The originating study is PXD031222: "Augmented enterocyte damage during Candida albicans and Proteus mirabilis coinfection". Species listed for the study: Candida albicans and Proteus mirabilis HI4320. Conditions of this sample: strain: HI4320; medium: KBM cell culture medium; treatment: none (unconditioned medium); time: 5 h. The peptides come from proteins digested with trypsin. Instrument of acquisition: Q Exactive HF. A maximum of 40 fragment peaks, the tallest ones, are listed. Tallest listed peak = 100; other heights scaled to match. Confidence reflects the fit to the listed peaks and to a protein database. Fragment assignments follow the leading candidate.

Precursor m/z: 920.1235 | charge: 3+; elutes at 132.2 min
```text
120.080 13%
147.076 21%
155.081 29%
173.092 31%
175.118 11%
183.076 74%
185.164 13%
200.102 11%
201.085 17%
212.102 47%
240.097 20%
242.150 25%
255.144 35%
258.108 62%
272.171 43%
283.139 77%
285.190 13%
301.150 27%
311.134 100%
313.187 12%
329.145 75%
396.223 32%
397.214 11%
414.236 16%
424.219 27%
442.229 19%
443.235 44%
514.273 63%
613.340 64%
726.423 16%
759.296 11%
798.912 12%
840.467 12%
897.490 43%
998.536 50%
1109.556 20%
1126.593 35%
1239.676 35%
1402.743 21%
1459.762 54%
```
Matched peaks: y_1 (175.118) | y_2 (272.171) | y_4 (443.235) | y_5 (514.273) | y_6 (613.340) | y_7 (726.423) | y_8 (840.467) | y_9 (897.490) | y_10 (998.536) | y_11 (1126.593) | y_12 (1239.676) | y_13 (1402.743) | y_14 (1459.762) | y_15(2+) (798.912) | b_2 (201.085) | b_3 (258.108) | b_4 (329.145) | b_5 (442.229) | y_2-NH3 (255.144) | b_2-H2O (183.076) | b_3-H2O (240.097) | b_4-H2O (311.134) | b_5-H2O (424.219) | a_2 (173.092) | a_4 (301.150) | a_5 (414.236) | AGA internal (200.102) | NP internal (212.102) | LQ internal (242.150) | AGAI internal (313.187) | immonium F (120.080)
Proposed peptides:
- EAGAIVSDFTGNHGYLQTGNIVAGNPR | 0.99
Chemical formula: C119H184N36O40; Error: +0.6 ppm; Share of listed intensity explained: 83%; Bonds covered: 18 of 26; Species: Proteus mirabilis; Neutral mass: 2757.349 Da; Stretches of unproven order: E1-A2, V6-N12, G24-N25